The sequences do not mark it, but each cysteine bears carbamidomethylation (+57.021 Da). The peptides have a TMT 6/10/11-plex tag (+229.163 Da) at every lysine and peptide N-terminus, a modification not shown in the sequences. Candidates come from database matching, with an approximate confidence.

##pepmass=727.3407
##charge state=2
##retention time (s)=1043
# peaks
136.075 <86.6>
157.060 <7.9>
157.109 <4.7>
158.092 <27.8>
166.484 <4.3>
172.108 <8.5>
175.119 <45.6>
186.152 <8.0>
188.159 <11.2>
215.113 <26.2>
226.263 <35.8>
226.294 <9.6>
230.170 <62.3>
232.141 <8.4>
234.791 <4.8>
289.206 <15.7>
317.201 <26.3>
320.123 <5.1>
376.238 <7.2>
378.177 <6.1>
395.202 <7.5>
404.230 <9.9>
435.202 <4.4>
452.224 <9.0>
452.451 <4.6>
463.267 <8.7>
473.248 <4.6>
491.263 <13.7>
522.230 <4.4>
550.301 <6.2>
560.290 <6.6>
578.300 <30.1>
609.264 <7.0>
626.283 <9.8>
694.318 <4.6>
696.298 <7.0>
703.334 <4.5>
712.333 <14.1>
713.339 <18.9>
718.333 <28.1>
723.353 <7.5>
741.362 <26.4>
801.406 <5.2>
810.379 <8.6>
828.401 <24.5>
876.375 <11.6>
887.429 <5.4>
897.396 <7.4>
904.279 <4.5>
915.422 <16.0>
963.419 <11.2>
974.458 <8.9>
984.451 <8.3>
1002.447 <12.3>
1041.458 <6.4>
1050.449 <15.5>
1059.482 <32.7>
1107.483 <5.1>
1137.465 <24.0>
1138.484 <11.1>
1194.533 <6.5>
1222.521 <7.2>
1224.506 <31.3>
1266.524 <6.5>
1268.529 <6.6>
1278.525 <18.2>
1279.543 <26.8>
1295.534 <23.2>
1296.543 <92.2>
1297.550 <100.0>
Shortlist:
  SSSQSWEEER, probability 0.85
PTMs: only the fixed ones | Calculated mass: 1452.6684 Da | Mass error: -1.1 ppm | Bond coverage: 4 of 9 | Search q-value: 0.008 | Source protein: Microtubule organization protein AKNA (AKNA, Q7Z591) | Protein positions: 36-45 | Measured neutral mass: 1452.667 Da
Ions assigned: 157.109 is y1-H2O, 158.092 is y1-NH3, 175.119 is y1, 230.170 is tag ion, 289.206 is a1, 317.201 is b1, 376.238 is a2, 404.230 is b2, 463.267 is a3, 473.248 is b3-H2O, 491.263 is b3, 718.333 is prec-H2O^2+, 963.419 is y7, 1050.449 is y8, 1137.465 is y9, 1279.543 is b9

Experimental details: Source organism: Homo sapiens. The sample: strain: SaOS-2; material: osteosarcoma cells; tmt mix: MST4 overexpression and empty vector control, three replicates each. Proteolysis: trypsin. Spectra from Orbitrap Fusion, fragmentation method HCD.